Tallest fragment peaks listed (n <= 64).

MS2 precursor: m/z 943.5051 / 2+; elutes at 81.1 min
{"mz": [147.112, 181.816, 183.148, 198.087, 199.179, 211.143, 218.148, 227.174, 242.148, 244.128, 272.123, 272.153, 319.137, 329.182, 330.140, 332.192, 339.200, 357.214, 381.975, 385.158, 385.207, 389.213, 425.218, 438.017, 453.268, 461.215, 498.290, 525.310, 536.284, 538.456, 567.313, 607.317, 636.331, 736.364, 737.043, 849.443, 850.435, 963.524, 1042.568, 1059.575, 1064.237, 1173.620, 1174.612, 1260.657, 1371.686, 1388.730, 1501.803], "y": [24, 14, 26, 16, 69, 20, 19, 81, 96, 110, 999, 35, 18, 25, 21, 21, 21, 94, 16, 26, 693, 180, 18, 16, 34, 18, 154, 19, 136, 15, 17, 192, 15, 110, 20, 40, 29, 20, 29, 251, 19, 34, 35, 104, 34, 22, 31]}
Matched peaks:
| m/z | ion |
|---|---|
| 147.112 | y1 |
| 218.148 | y2 |
| 332.192 | y3 |
| 389.213 | y4 |
| 536.284 | y5 |
| 607.317 | y6 |
| 736.364 | y7 |
| 849.443 | y8 |
| 1059.575 | y10 |
| 1173.620 | y11 |
| 1260.657 | y12 |
| 1501.803 | y14 |
| 272.123 | b2 |
| 385.207 | b3 |
| 498.290 | b4 |
| 1371.686 | y13-NH3 |
| 244.128 | a2 |
| 357.214 | a3 |
| 183.148 | int. PL-CO |
| 199.179 | int. II-CO |
| 211.143 | int. PL |
| 227.174 | int. II |
| 242.148 | int. LQ |
| 319.137 | int. FGN |
| 329.182 | int. LQS |
| 330.140 | int. QSN |
| 453.268 | int. PLLE |
Ranking:
  [Carbamyl]-DIILQSNPLLEAFGNAK [0.99]
Mods: carbamylation on the N-terminus | Molecular formula: C84H136N22O27 | Precursor error: +0.6 ppm | Explained intensity: 90%

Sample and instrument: The origin of the sample is Homo sapiens. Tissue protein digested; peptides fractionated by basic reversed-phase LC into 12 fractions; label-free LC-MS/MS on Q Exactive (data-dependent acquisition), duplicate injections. The sample: material: lung tissue; clinical group: lung squamous cell carcinoma tumor; method: label-free LC-MS/MS, Q Exactive, basic reversed-phase fractionation; fraction: bRPLC fraction 02. Protease: trypsin. The data were collected using HCD fragmentation.